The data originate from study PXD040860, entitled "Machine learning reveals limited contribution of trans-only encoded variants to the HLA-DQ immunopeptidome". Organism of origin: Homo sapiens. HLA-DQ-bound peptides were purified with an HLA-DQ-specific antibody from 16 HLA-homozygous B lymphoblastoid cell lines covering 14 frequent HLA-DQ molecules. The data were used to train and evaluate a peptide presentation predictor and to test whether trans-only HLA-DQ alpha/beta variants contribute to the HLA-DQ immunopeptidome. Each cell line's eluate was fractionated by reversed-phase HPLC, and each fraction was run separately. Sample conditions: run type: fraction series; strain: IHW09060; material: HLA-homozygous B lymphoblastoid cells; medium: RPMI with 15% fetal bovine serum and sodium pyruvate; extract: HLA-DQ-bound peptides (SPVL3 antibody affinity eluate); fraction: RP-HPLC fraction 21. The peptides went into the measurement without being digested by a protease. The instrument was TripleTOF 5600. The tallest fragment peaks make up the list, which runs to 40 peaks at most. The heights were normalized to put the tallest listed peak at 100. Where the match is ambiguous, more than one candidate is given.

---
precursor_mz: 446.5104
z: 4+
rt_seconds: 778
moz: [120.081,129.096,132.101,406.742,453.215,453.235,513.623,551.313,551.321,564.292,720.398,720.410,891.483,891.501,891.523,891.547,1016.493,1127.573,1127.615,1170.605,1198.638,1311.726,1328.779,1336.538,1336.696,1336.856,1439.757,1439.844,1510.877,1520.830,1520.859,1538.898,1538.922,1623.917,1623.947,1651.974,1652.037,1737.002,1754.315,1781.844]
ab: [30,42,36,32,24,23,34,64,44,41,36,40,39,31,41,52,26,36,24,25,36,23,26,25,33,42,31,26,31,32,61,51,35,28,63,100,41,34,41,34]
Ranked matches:
  [Gln->pyro-Glu]-QARNFERNKAIKVII, 98%
Calculated monoisotopic mass: 1782.0264 Da
Error: -7.8 ppm
Precursor neutral mass: 1782.012 Da
Annotation:
ion	m/z
y_1	132.101
b_4	453.215
b_9	1127.573
b_9^2	564.292
b_10	1198.638
b_11	1311.726
b_12	1439.757
b_12^2	720.398
b_13	1538.898
b_13^3	513.623
b_14	1651.974
b_14^3	551.321
b_13-18	1520.830
a_10	1170.605
a_13	1510.877
a_14	1623.947
Imm-F	120.081